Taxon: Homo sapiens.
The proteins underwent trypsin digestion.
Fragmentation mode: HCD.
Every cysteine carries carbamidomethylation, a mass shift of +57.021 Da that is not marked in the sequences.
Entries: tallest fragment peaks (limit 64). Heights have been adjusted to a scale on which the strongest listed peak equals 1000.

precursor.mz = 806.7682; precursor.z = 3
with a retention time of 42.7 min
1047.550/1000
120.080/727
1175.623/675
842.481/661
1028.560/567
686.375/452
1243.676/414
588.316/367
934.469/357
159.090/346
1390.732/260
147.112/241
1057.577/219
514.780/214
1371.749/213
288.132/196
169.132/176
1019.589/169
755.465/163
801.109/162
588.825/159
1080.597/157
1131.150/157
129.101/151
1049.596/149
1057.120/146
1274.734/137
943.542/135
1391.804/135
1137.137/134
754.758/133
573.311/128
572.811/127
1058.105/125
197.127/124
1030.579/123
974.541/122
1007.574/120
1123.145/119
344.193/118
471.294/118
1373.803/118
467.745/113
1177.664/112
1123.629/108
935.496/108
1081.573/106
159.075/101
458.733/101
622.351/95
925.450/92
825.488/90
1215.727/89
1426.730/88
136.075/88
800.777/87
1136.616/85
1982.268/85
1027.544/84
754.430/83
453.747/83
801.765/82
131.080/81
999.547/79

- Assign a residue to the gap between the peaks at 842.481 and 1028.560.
  The separation is 186.079, consistent with tryptophan (W) at residue mass 186.079.

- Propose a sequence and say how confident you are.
  ASFVQTRGSIPVFWSQRPNLK
Certainty: 0.99

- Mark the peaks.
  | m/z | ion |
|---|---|
| 120.08 | imm. F |
| 129.10 | y1-H2O |
| 131.08 | a2 |
| 147.11 | y1 |
| 159.08 | b2 |
| 159.09 | imm. W |
| 169.13 | internal PV-CO |
| 197.13 | internal PV |
| 288.13 | b3-H2O |
| 344.19 | internal PVF |
| 458.73 | b9-H2O²⁺ |
| 467.75 | b9²⁺ |
| 471.29 | y4 |
| 514.78 | y8²⁺ |
| 572.81 | b11²⁺ |
| 573.31 | b11²⁺+i |
| 588.32 | y9²⁺ |
| 622.35 | b12²⁺ |
| 686.38 | y11²⁺ |
| 755.47 | y6 |
| 800.78 | parent-H2O³⁺ |
| 801.11 | parent-NH3³⁺ |
| 842.48 | y7 |
| 934.47 | b9 |
| 943.54 | y16²⁺ |
| 1028.56 | y8 |
| 1047.55 | b10 |
| 1136.62 | b20²⁺ |
| 1175.62 | y9 |
| 1243.68 | b12 |
| 1371.75 | y11 |
| 1390.73 | b13 |